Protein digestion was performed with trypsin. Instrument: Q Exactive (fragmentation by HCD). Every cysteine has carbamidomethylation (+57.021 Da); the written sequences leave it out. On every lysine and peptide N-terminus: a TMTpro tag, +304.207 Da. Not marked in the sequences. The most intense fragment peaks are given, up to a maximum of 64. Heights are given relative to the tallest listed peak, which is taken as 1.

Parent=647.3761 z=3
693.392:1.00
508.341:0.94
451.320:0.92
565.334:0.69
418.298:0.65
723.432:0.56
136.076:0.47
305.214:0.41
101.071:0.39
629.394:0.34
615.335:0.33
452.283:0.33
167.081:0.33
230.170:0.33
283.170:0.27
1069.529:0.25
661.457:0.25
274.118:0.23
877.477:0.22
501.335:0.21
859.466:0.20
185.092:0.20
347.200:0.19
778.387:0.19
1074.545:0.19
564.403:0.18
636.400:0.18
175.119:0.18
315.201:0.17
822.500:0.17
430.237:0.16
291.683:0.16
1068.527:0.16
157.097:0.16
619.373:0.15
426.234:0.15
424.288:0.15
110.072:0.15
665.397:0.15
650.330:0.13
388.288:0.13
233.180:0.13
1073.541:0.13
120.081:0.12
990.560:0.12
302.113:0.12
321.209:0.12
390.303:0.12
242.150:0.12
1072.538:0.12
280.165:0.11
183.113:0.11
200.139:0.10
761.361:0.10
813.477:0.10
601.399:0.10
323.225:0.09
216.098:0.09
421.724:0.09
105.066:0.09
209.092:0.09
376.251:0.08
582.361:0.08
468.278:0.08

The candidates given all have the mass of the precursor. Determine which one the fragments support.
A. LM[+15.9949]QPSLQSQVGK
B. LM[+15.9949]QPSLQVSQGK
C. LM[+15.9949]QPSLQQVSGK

B fits best.

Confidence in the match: secure
Peak labels:
693.392: b3
508.341: y2
451.320: y1
565.334: b2
418.298: b1
723.432: y4
305.214: cleaved tag
101.071: imm(Q)
629.394: b3-CH4SO
167.081: internal PS-H2O
877.477: b5
501.335: b2-CH4SO
859.466: b5-H2O
185.092: internal PS
636.400: y3
822.500: y5
157.097: internal PS-CO
619.373: y3-NH3
426.234: internal QPSL
665.397: a3
990.560: b6
390.303: a1
242.150: internal LQ
813.477: b5-CH4SO
216.098: internal SQ